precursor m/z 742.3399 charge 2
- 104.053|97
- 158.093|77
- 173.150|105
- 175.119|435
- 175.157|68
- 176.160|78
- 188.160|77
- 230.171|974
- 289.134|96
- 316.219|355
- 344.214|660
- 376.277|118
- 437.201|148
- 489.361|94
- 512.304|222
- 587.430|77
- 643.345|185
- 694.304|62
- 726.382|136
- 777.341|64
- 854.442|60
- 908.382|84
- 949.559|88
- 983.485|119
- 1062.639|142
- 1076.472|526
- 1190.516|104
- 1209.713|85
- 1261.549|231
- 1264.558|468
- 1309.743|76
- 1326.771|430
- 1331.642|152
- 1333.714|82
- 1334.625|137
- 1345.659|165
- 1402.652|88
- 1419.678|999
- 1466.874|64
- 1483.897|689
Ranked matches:
1. [TMT6plex]-NPAMM[Oxidation]QEMMR | 98%
Molecular formula: C56[13C]4H103N16[15N]O18S4 | Matched intensity: 48% | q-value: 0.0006
Annotation: 104.053 -> imm. M; 158.093 -> y1-NH3+; 175.119 -> y1+; 230.171 -> whole tag; 289.134 -> y2-NH3+; 316.219 -> a1+; 344.214 -> b1+; 437.201 -> y3+; 512.304 -> b3+; 643.345 -> b4+; 694.304 -> y5+; 726.382 -> b5-CH4SO+; 777.341 -> y6-CH4SO+; 854.442 -> b6-CH4SO+; 908.382 -> y7-CH4SO+; 983.485 -> b7-CH4SO+; 1076.472 -> y9-CH4SO+

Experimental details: Origin (species): Homo sapiens. The sample: strain: iPSC line with NKX2-1 GFP and SFTPC tdTomato reporters; material: iPSC-derived alveolar epithelial type 2 cells; genotype: doxycycline-inducible KRAS G12D in AAVS1; extract: whole proteome; tmt mix: doxycycline vs vehicle. The protease here was trypsin. The instrument was Q Exactive HF-X. The peak lists were processed by MaxQuant, which moves fragments of known charge to their 1+ m/z.